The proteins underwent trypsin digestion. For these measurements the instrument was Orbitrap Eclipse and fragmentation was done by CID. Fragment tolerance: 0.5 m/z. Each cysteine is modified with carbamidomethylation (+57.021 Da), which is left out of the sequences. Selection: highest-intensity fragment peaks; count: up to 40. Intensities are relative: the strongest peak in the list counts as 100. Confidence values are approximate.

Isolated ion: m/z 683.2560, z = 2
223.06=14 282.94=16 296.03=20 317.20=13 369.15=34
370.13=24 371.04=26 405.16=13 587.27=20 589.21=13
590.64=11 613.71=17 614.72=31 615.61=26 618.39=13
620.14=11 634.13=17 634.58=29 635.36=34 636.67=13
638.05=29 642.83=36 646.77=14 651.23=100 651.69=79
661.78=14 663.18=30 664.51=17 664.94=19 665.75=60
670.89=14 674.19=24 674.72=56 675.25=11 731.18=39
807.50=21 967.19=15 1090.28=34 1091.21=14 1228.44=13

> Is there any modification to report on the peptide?
Modified: yes (oxidation on M3).

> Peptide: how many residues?
Number of residues: 11.

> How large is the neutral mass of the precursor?
(m/z − 1.00728) × 2 = 1364.497 Da.

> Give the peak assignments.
[(405.16, "y3+"), (635.36, "y5+"), (807.50, "y7+"), (967.19, "y8+"), (1228.44, "y10+"), (614.72, "y10++"), (731.18, "b6+"), (1090.28, "b9+"), (371.04, "a3+"), (674.72, "prec-H2O++"), (1091.21, "b9+ isotope")]

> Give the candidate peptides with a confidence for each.
HNM(ox)CGDTEEEK
Est. probability: 99%

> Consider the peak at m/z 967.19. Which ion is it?
That's y8+ at m/z 967.19, in other words the last 8 residues (CGDTEEEK), charge 1+.